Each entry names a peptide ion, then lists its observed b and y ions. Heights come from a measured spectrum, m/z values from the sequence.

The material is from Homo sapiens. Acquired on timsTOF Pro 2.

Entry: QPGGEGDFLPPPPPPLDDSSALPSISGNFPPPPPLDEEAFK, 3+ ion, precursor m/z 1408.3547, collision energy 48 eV
[294.181,0.546] (y2)
[668.843,0.734] (y12^2+)
[827.909,0.420] (y15^2+)
[871.425,0.536] (y16^2+)
[901.405,1.000] (b9)
[948.467,0.237] (y8)
[998.458,0.454] (b10)
[1020.010,0.618] (y19^2+)
[1045.520,0.343] (y9)
[1076.552,0.246] (y20^2+)
[1095.510,0.367] (b11)
[1142.573,0.300] (y10)
[1192.563,0.130] (b12)
[1239.626,0.304] (y11)
[1336.678,0.266] (y12)
[1386.669,0.251] (b14)
[1483.722,0.043] (b15)
[1613.303,0.295] (y31^2+)
[1654.811,0.377] (y15)
[1661.830,0.440] (y32^2+)

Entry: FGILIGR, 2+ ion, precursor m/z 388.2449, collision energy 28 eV
[232.140,0.292] (y2)
[345.224,0.457] (y3)
[458.309,1.000] (y4)
[544.349,0.037] (b5)
[571.393,0.379] (y5)
[628.414,0.391] (y6)

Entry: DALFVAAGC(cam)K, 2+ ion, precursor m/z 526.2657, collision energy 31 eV
[435.202,1.000] (y4)
[688.366,0.991] (b7)
[752.376,0.669] (y7)
[865.460,0.536] (y8)
[936.497,0.589] (y9)

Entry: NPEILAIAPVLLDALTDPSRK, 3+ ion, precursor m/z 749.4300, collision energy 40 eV
[341.146,0.604] (b3)
[454.230,0.493] (b4)
[487.299,0.403] (y4)
[567.314,0.299] (b5)
[602.326,0.526] (y5)
[638.351,0.435] (b6)
[703.373,0.559] (y6)
[712.909,0.474] (y13^2+)
[748.428,1.000] (y14^2+)
[804.970,0.474] (y15^2+)
[816.457,0.383] (y7)
[822.472,0.428] (b8)
[840.488,0.357] (y16^2+)
[887.495,0.442] (y8)
[897.030,0.604] (y17^2+)
[953.572,0.416] (y18^2+)
[1002.521,0.428] (y9)
[1018.593,0.662] (b10)
[1115.605,0.240] (y10)
[1131.677,0.643] (b11)
[1228.690,0.559] (y11)
[1424.811,0.403] (y13)
[1495.848,0.299] (y14)

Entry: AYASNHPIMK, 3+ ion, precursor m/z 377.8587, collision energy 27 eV
[391.237,0.632] (y3)
[413.716,1.000] (y7^2+)
[488.290,0.896] (y4)
[507.220,0.782] (b5)
[625.349,0.954] (y5)
[739.392,0.529] (y6)
[826.424,0.586] (y7)
[897.461,0.483] (y8)

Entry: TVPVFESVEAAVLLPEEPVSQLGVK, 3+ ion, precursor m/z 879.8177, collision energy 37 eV
[544.313,0.234] (b5)
[591.822,0.656] (y11^2+)
[648.364,0.909] (y12^2+)
[827.499,0.416] (y8)
[956.541,0.318] (y9)
[1130.573,0.383] (b11)
[1182.636,1.000] (y11)
[1295.721,0.253] (y12)

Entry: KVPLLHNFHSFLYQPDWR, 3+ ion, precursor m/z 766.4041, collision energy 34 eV
[228.171,0.871] (b2)
[361.198,0.737] (y2)
[475.285,0.393] (b8^2+)
[543.814,0.397] (b9^2+)
[551.392,0.406] (b5)
[573.278,0.299] (y4)
[587.330,0.567] (b10^2+)
[606.296,0.455] (y9^2+)
[660.864,0.406] (b11^2+)
[674.825,0.308] (y10^2+)
[701.337,0.388] (y5)
[717.406,0.366] (b12^2+)
[798.938,0.741] (b13^2+)
[805.381,0.268] (y12^2+)
[862.967,0.428] (b14^2+)
[864.400,0.295] (y6)
[873.910,0.688] (y13^2+)
[930.452,0.411] (y14^2+)
[949.562,0.228] (b8)
[969.007,0.504] (b16^2+)
[977.484,0.464] (y7)
[986.995,0.317] (y15^2+)
[1035.521,1.000] (y16^2+)
[1062.047,0.045] (b17^2+)
[1085.055,0.272] (y17^2+)
[1124.552,0.232] (y8)
[1211.584,0.174] (y9)
[1433.805,0.388] (b12)

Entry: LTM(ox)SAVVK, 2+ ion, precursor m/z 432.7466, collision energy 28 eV
[215.139,0.169] (b2)
[416.287,0.017] (y4)
[449.206,0.043] (b4)
[503.319,0.194] (y5)
[520.244,0.171] (b5)
[650.354,1.000] (y6)
[718.380,0.166] (b7)
[751.402,0.333] (y7)

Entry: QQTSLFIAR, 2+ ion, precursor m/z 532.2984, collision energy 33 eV
[246.156,0.323] (y2)
[359.240,0.329] (y3)
[506.309,0.641] (y4)
[619.393,0.418] (y5)
[705.357,0.160] (b6)
[706.425,1.000] (y6)
[807.472,0.608] (y7)
[818.441,0.205] (b7)
[889.478,0.089] (b8)
[935.531,0.240] (y8)

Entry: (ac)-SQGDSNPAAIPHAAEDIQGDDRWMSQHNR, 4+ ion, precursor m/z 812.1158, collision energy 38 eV
[258.108,0.568] (b2)
[426.221,0.219] (y3)
[430.157,0.803] (b4)
[517.189,0.694] (b5)
[554.279,0.612] (y4)
[557.770,0.530] (y8^2+)
[615.283,0.574] (y9^2+)
[631.232,0.290] (b6)
[641.311,0.213] (y5)
[672.797,0.459] (y10^2+)
[701.307,0.584] (y11^2+)
[765.337,0.372] (y12^2+)
[772.352,0.169] (y6)
[799.322,0.486] (b8)
[821.879,0.410] (y13^2+)
[870.359,0.475] (b9)
[879.392,0.661] (y14^2+)
[943.914,0.055] (y15^2+)
[958.431,0.273] (y7)
[979.432,1.000] (y16^2+)
[1014.951,0.486] (y17^2+)
[1083.480,0.475] (y18^2+)
[1132.006,0.721] (y19^2+)
[1188.549,0.361] (y20^2+)
[1224.067,0.568] (y21^2+)
[1229.559,0.350] (y9)
[1259.586,0.240] (y22^2+)
[1308.112,0.404] (y23^2+)

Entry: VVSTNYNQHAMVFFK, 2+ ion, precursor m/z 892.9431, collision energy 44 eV
[441.250,0.879] (y3)
[664.330,0.945] (b6)
[671.359,0.769] (y5)
[742.396,1.000] (y6)
[879.455,0.978] (y7)
[1114.528,0.725] (b10)
[1121.556,0.319] (y9)
[1344.636,0.472] (b12)
[1499.710,0.802] (y12)
[1586.742,0.539] (y13)